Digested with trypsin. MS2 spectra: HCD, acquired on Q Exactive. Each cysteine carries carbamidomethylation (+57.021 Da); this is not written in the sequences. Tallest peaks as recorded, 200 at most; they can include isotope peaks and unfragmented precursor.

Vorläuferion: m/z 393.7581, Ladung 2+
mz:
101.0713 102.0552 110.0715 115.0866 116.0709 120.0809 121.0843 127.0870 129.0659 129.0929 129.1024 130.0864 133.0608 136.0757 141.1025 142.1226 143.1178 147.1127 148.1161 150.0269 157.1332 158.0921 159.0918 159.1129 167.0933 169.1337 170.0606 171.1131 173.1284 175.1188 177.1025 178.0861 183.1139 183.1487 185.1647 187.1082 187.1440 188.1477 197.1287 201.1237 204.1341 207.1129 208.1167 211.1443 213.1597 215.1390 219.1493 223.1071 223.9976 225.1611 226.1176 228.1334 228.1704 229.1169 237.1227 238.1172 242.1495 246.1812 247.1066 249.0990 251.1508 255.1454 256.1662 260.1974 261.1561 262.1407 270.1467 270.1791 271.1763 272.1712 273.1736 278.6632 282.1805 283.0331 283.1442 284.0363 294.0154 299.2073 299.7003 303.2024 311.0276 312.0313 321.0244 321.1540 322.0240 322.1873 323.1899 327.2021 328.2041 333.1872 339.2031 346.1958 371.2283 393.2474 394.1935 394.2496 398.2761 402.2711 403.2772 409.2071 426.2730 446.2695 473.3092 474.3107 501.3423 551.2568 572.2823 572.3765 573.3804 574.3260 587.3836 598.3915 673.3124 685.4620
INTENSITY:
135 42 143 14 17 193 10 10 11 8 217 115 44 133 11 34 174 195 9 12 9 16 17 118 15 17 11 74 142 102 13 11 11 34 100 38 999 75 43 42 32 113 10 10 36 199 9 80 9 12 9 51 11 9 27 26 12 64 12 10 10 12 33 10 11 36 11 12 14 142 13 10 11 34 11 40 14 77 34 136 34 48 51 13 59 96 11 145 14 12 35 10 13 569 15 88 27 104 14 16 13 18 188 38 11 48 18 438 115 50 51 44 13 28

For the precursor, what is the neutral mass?
(m/z − 1.00728) × 2 = 785.502 Da.

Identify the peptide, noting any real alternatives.
TLVAVGVK - 99%

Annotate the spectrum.
129.1024 -> y1-H2O+, 130.0864 -> y1-NH3+, 143.1178 -> internal-VA-CO, 147.1127 -> y1+, 148.1161 -> y1+ M+1, 171.1131 -> internal-VA, 185.1647 -> internal-LV-CO, 187.1440 -> a2+, 188.1477 -> a2+ M+1, 197.1287 -> b2-H2O+, 213.1597 -> internal-LV, 215.1390 -> b2+, 228.1334 -> internal-AVG, 228.1704 -> y2-H2O+, 246.1812 -> y2+, 256.1662 -> internal-VGV, 270.1791 -> internal-VAV, 303.2024 -> y3+, 327.2021 -> internal-VAVG, 328.2041 -> internal-VAVG M+1, 402.2711 -> y4+, 403.2772 -> y4+ M+1, 473.3092 -> y5+, 474.3107 -> y5+ M+1, 572.3765 -> y6+, 573.3804 -> y6+ M+1, 685.4620 -> y7+

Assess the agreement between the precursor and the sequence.
Error +0.7 ppm vs. calculated m/z 393.7578.

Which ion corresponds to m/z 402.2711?
For m/z 402.2711, the assignment is y4+: the last 4 residues (VGVK), charge 1+.